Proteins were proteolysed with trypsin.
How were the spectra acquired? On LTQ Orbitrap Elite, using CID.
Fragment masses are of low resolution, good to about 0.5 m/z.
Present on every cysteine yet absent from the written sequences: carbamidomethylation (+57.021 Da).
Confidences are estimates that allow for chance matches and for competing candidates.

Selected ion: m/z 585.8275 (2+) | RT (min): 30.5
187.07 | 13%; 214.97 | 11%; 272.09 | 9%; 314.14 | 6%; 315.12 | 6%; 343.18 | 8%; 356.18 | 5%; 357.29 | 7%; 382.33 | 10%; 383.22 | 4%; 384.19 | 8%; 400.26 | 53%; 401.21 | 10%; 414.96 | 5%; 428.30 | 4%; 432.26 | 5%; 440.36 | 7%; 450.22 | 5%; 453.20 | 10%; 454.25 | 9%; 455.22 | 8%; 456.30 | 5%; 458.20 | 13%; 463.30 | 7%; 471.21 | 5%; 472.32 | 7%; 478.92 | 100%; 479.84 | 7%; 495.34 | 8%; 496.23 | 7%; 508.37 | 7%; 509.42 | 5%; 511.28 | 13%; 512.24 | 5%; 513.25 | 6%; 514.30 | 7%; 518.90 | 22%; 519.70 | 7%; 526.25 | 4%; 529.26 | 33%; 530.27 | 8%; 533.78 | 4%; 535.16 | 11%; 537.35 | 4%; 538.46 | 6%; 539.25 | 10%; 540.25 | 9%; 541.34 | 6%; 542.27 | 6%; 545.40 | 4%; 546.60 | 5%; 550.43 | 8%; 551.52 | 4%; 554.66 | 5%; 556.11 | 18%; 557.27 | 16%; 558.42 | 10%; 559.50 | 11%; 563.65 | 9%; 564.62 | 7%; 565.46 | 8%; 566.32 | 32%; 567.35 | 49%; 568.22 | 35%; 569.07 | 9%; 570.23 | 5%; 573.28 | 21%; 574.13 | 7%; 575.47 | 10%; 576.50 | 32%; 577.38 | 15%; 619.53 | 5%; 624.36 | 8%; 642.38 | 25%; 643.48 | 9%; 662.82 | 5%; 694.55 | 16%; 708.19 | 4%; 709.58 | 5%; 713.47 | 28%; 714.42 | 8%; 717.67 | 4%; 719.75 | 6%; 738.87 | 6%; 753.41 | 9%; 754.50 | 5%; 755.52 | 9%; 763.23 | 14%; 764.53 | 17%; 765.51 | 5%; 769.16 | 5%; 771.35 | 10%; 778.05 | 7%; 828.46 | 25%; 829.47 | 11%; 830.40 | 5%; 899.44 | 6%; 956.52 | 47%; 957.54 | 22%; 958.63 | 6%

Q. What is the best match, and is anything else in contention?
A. TLGADALEPKR (secure, 99%)

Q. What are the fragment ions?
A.
ion	m/z
a2	187.07
b3	272.09
a4	315.12
b4	343.18
y3-H2O	382.33
y3	400.26
y3 iso1	401.21
b5	458.20
y9^2	478.92
b6-H2O or y4-H2O	511.28
y4 or b6	529.26
parent-H2O^2	576.50
y5 or b7	642.38
y6	713.47
y6 iso1	714.42
b8-H2O	753.41
b8-H2O iso1	754.50
b8	771.35
y7	828.46
y7 iso1	829.47
y8	899.44
y9	956.52
y9 iso1	957.54

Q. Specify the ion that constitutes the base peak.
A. m/z 478.92 represents y9^2, namely the last 9 residues (GADALEPKR), charge 2+.